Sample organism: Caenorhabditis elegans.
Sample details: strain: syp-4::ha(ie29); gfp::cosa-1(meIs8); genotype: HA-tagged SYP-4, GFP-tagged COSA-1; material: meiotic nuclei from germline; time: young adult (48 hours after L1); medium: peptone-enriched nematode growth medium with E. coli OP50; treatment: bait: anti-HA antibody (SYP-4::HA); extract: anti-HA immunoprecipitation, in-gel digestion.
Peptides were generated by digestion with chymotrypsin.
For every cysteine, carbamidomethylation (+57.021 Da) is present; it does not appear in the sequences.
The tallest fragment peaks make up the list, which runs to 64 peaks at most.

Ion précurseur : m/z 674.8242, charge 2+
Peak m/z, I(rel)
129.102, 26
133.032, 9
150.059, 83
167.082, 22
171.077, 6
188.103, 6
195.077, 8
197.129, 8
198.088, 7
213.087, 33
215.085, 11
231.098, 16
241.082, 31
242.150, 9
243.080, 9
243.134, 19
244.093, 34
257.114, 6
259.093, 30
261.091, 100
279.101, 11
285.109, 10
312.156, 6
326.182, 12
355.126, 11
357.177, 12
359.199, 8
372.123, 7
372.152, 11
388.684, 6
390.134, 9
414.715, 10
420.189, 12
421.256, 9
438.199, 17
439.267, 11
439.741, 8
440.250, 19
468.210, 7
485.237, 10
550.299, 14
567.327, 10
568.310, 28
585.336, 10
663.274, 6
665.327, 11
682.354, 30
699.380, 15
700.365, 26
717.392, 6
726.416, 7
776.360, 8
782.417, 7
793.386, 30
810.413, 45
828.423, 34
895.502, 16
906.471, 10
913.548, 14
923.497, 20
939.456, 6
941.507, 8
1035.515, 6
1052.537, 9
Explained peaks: y1 = 150.06, a2 = 188.10, b2-H2O = 198.09, internal-EE-CO = 231.10, internal-EE-H2O = 241.08, internal-LQ = 242.15, internal-IE = 243.13, internal-QD = 244.09, internal-EE = 259.09, y2-H2O = 261.09, y2 = 279.10, b3-H2O = 326.18, internal-LQD = 357.18, internal-QDQ = 372.15, y3-H2O = 390.13, b7++ = 414.72, b4-H2O = 439.27, b4-NH3 = 440.25, internal-LQDQ = 485.24, b5-H2O = 567.33, b5-NH3 = 568.31, b5 = 585.34, b6-H2O = 682.35, b6 = 700.37, b7-H2O = 810.41, b7 = 828.42, b8-H2O = 923.50, b8 = 941.51, b9-H2O = 1052.54
Best match: QSKLQDQIEEM
Estimated probability: 0.99
Modified residues: none | Elemental formula: C55H93N15O22S | Share of listed intensity explained: 62% | Cleavages seen: 6 of 10 | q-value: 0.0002 | Protein: Lamin-1 (lmn-1, Q21443) | Protein positions: 252-262 | Organism: Caenorhabditis elegans | Observed mass: 1347.634 Da | Order not fixed by the main ion series: Q1-Q5